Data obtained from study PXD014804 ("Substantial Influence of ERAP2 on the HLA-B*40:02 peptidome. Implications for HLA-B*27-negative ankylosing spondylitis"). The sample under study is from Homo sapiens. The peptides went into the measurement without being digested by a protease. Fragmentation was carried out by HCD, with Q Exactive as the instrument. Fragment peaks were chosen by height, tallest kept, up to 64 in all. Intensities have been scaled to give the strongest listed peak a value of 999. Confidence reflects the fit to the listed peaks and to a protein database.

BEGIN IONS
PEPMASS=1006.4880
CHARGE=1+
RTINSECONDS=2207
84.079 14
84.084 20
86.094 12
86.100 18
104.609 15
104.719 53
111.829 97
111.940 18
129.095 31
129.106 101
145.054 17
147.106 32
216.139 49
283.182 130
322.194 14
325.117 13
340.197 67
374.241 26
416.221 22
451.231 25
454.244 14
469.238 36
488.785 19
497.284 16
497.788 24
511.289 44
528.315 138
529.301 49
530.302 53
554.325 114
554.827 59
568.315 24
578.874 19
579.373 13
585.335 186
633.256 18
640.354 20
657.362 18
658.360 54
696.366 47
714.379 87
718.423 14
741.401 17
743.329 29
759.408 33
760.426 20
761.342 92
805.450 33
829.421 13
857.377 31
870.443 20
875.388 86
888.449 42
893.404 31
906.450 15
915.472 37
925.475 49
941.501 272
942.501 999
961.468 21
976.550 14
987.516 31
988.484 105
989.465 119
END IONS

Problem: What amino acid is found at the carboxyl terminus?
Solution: It is leucine or isoleucine (L/I).

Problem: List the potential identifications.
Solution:
1) YEEGPGKNL | very strong, 99%

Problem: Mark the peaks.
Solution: GPGK internal at 340.197, y(3) at 374.241, y(5)-17 at 511.289, y(5) at 528.315, y(6)-17 at 568.315, y(6) at 585.335, b(6) at 633.256, y(7)-18 at 696.366, y(7) at 714.379, b(7)-18 at 743.329, b(7) at 761.342, b(8)-18 at 857.377, b(8) at 875.388, prec-18 at 988.484, prec-17 at 989.465

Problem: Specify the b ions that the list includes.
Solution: b6, b7 and b8.

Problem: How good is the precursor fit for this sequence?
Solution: Taking 1006.4840 as the calculated m/z, the error equals +4.0 ppm.

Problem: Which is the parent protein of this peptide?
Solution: Cytochrome c oxidase subunit 7C, mitochondrial (COX7C, P15954), residues 19 to 27.